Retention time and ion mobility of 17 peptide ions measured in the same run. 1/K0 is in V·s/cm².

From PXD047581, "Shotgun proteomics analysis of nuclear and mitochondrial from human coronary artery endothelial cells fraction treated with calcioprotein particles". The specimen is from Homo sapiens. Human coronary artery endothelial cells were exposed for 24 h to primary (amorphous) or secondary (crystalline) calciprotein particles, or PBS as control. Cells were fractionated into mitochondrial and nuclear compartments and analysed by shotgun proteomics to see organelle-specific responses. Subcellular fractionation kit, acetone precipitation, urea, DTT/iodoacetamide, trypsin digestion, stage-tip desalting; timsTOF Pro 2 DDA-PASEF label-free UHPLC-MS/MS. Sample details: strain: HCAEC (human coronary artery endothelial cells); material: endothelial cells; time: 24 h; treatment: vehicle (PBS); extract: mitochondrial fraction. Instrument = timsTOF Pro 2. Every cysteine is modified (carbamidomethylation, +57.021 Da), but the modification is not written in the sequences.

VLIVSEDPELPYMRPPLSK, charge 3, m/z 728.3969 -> 1/K0 0.930, RT 43.3 min
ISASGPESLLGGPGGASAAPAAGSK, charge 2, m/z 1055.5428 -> 1/K0 1.172, RT 31.5 min
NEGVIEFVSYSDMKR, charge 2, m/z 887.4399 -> 1/K0 1.135, RT 32.9 min
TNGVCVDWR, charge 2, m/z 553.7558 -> 1/K0 0.858, RT 21.1 min
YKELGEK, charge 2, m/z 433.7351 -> 1/K0 0.784, RT 8.2 min
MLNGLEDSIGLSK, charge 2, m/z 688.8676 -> 1/K0 0.983, RT 35.3 min
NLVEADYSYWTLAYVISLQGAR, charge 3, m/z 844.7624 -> 1/K0 1.089, RT 53.3 min
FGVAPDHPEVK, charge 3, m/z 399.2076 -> 1/K0 0.745, RT 15.6 min
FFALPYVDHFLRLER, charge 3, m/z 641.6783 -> 1/K0 0.903, RT 49.4 min
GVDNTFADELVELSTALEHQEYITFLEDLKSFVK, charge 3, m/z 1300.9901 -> 1/K0 1.221, RT 54.8 min
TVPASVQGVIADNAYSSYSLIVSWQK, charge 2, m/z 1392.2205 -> 1/K0 1.401, RT 51.2 min
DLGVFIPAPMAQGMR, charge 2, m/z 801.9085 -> 1/K0 1.027, RT 48.5 min
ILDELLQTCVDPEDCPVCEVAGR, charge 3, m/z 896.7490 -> 1/K0 0.970, RT 45.7 min
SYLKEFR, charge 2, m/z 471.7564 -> 1/K0 0.834, RT 14.1 min
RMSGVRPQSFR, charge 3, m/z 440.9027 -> 1/K0 0.800, RT 9.9 min
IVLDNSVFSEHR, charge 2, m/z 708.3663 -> 1/K0 1.003, RT 26.8 min
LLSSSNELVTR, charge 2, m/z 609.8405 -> 1/K0 0.903, RT 20.8 min